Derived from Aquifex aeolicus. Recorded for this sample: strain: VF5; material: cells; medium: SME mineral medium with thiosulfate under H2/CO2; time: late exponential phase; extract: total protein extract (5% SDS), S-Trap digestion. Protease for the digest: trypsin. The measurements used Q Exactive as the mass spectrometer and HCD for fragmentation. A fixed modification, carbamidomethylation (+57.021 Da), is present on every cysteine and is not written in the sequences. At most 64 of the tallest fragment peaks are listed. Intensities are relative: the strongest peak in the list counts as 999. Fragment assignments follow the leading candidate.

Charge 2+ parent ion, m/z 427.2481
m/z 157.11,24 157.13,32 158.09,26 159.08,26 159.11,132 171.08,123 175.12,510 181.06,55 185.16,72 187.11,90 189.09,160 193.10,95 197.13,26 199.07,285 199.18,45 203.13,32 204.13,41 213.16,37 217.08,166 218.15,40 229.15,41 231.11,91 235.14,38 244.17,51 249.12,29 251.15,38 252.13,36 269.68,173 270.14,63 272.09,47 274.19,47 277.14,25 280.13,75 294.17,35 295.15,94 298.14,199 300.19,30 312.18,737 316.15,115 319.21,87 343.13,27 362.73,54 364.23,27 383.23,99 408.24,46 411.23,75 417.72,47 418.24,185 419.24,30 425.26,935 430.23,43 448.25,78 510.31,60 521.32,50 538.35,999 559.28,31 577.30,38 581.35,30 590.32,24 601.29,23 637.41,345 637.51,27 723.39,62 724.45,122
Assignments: 175.12 y1 +R | 312.18 y2 +H | 425.26 y3 +I | 538.35 y4 +L | 269.68 y4 2+ | 637.41 y5 +V | 319.21 y5 2+ | 724.45 y6 +S | 362.73 y6 2+ | 217.08 b2 +ES | 316.15 b3 +V | 157.11 y1-H2O | 158.09 y1-NH3 | 294.17 y2-H2O | 295.15 y2-NH3 | 408.24 y3-NH3 | 521.32 y4-NH3 | 199.07 b2-H2O | 298.14 b3-H2O | 189.09 a2 | 418.24 precursor-H2O 2+ | 159.11 internal-SV-CO | 185.16 internal-VL-CO | 187.11 internal-SV | 213.16 internal-VL | 251.15 internal-IH | 300.19 internal-SVL | 364.23 internal-LIH
Plausible peptides:
1. ESVLIHR 0.99
PTMs: none
Elemental formula: C37H64N12O11
Calculated mass: 852.4818 Da
Precursor error: -0.1 ppm
Explained intensity: 77%
Bond coverage: 6 of 6
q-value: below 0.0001
From protein: 4-vinyl reductase 4VR domain-containing protein (aq_1655, O67571)
Precursor neutral mass: 852.482 Da
Order not shown by the fragments: none